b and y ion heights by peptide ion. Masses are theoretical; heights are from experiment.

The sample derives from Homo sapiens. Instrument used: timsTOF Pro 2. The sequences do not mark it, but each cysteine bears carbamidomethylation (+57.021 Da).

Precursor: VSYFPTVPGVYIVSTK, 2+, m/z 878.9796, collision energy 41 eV
248.160 7 "y2"
335.193 17 "y3"
350.171 43 "b3"
434.261 12 "y4"
497.239 34 "b4"
547.345 12 "y5"
594.292 8 "b5"
695.340 16 "b6"
710.408 17 "y6"
794.408 12 "b7"
809.477 2 "y7"
866.498 9 "y8"
891.461 2 "b8"
963.551 84 "y9"
1047.551 2 "b10"
1062.619 9 "y10"
1163.667 11 "y11"
1210.614 9 "b11"
1260.720 100 "y12"
1407.788 8 "y13"
1570.852 2 "y14"

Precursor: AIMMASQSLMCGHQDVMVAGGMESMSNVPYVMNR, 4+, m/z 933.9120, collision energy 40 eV
316.169 18 "b3"
390.197 82 "y6^2+"
420.202 20 "y3"
439.731 62 "y7^2+"
447.209 36 "b4"
518.247 20 "b5"
519.271 75 "y4"
649.305 51 "y11^2+"
682.334 53 "y5"
733.337 35 "b7"
779.387 100 "y6"
820.369 10 "b8"
831.349 47 "b15^2+"
878.455 54 "y7"
880.883 26 "b16^2+"
921.421 20 "y17^2+"
933.453 63 "b9"
946.403 10 "b17^2+"
992.498 12 "y8"
995.937 23 "b18^2+"
1031.456 41 "b19^2+"
1059.967 19 "b20^2+"
1079.530 66 "y9"
1088.477 37 "b21^2+"
1210.571 20 "y10"
1371.071 27 "b26^2+"
1477.627 9 "b28^2+"
1643.716 12 "y30^2+"

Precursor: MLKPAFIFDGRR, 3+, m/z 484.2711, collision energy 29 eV
325.672 12 "y5^2+"
331.220 19 "y2"
373.227 16 "b3"
388.242 22 "y3"
455.748 50 "y7^2+"
470.280 29 "b4"
491.267 27 "y8^2+"
503.268 6 "y4"
532.286 26 "b9^2+"
539.793 100 "y9^2+"
603.841 38 "y10^2+"
660.383 16 "y11^2+"
688.385 15 "b6"
910.489 6 "y7"

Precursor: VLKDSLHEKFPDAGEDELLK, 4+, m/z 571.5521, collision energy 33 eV
260.197 34 "y2"
373.281 84 "y3"
502.324 99 "y4"
525.801 86 "b9^2+"
543.314 12 "b5"
543.769 59 "y10^2+"
599.335 100 "b10^2+"
617.350 55 "y5"
656.398 83 "b6"
746.393 16 "y6"
793.457 29 "b7"
803.415 55 "y7"
874.452 12 "y8"
914.460 71 "y16^2+"
989.479 73 "y9"
1086.531 14 "y10"

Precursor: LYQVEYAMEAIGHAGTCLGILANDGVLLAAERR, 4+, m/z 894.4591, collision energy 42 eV
277.155 60 "b2"
331.220 46 "y2"
405.213 46 "b3"
492.801 38 "y9^2+"
504.282 100 "b4"
602.337 10 "y5"
753.358 49 "b13^2+"
784.449 28 "y15^2+"
828.505 24 "y7"
840.991 57 "y16^2+"
984.595 21 "y9"
998.465 25 "b8"
1000.041 75 "y19^2+"
1035.560 12 "y20^2+"
1132.600 33 "y22^2+"
1224.661 46 "y24^2+"
1289.182 11 "y25^2+"
1536.274 16 "y29^2+"
1585.808 13 "y30^2+"

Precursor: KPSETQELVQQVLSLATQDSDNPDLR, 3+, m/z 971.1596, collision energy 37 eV
288.203 23 "y2"
500.283 70 "y4"
543.277 13 "b5"
570.798 31 "b10^2+"
580.763 82 "y10^2+"
614.326 58 "y5"
616.281 67 "y11^2+"
634.828 26 "b11^2+"
672.823 27 "y12^2+"
684.362 96 "b12^2+"
729.353 33 "y6"
740.904 100 "b13^2+"
784.420 54 "b14^2+"
800.378 31 "b7"
816.385 24 "y7"
840.962 62 "b15^2+"
876.481 45 "b16^2+"
886.445 37 "y16^2+"
913.463 60 "b8"
927.004 29 "b17^2+"
931.412 22 "y8"
950.474 66 "y17^2+"
991.034 57 "b18^2+"
1012.531 12 "b9"
1048.547 48 "b19^2+"
1059.470 52 "y9"
1092.063 27 "b20^2+"
1140.589 53 "b10"
1160.518 13 "y10"
1206.598 24 "b22^2+"
1231.555 13 "y11"
1255.125 13 "b23^2+"
1344.639 11 "y12"
1367.717 40 "b12"
1369.180 36 "b25^2+"
1431.671 60 "y13"
1480.801 41 "b13"
1544.755 56 "y14"

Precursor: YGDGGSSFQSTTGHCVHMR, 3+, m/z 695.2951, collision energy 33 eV
221.092 15 "b2"
306.159 21 "y2"
336.119 21 "b3"
351.662 5 "y5^2+"
393.140 24 "b4"
420.192 9 "y6^2+"
443.218 58 "y3"
448.703 22 "y7^2+"
450.162 24 "b5"
499.226 58 "y8^2+"
537.194 15 "b6"
542.287 47 "y4"
549.750 58 "y9^2+"
593.266 42 "y10^2+"
624.226 34 "b7"
657.296 51 "y11^2+"
702.317 48 "y5"
730.830 42 "y12^2+"
771.294 10 "b8"
774.346 67 "y13^2+"
817.862 49 "y14^2+"
839.376 28 "y6"
846.372 85 "y15^2+"
874.883 100 "y16^2+"
896.398 52 "y7"
932.397 81 "y17^2+"
960.907 64 "y18^2+"
986.385 8 "b10"
997.445 10 "y8"
1098.493 15 "y9"
1185.525 5 "y10"
1313.584 5 "y11"
1460.652 18 "y12"
1547.684 24 "y13"

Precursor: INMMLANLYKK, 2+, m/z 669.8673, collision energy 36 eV
359.175 92 "b3"
438.271 100 "y3"
665.398 56 "y5"
674.336 42 "b6"
849.519 65 "y7"
980.560 19 "y8"
1111.600 81 "y9"

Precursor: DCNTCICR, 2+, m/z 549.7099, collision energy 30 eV
276.065 74 "b2"
335.150 39 "y2"
390.108 11 "b3"
448.234 44 "y3"
491.155 16 "b4"
608.264 90 "y4"
709.312 67 "y5"
823.355 100 "y6"
983.386 4 "y7"

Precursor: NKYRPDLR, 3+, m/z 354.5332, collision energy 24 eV
288.203 91 "y2"
328.696 100 "y5^2+"
403.230 41 "y3"
410.227 74 "y6^2+"
474.275 44 "y7^2+"
500.283 45 "y4"

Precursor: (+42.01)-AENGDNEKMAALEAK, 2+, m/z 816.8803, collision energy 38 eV
218.150 39 "y2"
243.098 56 "b2"
347.193 29 "y3"
357.140 13 "b3"
414.162 64 "b4"
460.277 52 "y4"
529.189 12 "b5"
531.314 32 "y5"
602.351 100 "y6"
643.232 95 "b6"
733.391 48 "y7"
772.274 70 "b7"
861.486 52 "y8"
990.529 80 "y9"
1031.410 37 "b9"
1102.447 33 "b10"
1104.572 46 "y10"
1173.484 64 "b11"
1276.620 15 "y12"
1286.568 62 "b12"
1390.663 25 "y13"
1415.611 58 "b13"
1486.648 67 "b14"
1519.706 12 "y14"